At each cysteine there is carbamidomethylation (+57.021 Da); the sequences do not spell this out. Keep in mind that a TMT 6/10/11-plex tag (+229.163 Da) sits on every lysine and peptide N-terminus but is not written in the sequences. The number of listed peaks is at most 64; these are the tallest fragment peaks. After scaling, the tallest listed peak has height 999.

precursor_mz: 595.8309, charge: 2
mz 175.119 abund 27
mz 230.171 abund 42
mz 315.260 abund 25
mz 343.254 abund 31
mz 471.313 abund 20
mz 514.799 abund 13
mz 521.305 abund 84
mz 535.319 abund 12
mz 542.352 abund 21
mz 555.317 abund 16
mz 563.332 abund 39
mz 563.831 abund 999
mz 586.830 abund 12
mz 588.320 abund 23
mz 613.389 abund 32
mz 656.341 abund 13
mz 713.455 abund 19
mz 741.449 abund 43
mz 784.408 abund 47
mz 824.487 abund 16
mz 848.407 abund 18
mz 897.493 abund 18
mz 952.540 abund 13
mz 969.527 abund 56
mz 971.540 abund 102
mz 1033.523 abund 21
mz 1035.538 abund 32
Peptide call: IQAAQM[+15.9949]QR - probable
Modified residues: oxidation on M6
Calculated monoisotopic mass: 1189.6440 Da
Intensity explained: 76%
Cleavages seen: 6 of 7
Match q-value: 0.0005
Protein match: 1,3-beta-glucan synthase (CHLRE_13g574900v5, A0A2K3CZX6)
Labelled peaks: 175.119 = y1 | 230.171 = tag ion | 315.260 = a1 | 343.254 = b1 | 471.313 = b2 | 542.352 = b3 | 563.831 = precursor-CH4SO++ | 586.830 = precursor-H2O++ | 613.389 = b4 | 713.455 = a5 | 741.449 = b5 | 784.408 = y7-CH4SO | 824.487 = b6-CH4SO | 848.407 = y7 | 952.540 = b7-CH4SO

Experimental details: Sample source (organism): Chlamydomonas reinhardtii. Recorded for this sample: material: extracellular vesicles from culture medium. Enzymatic digestion was performed using trypsin. MS2 spectra: HCD, acquired on Orbitrap Fusion.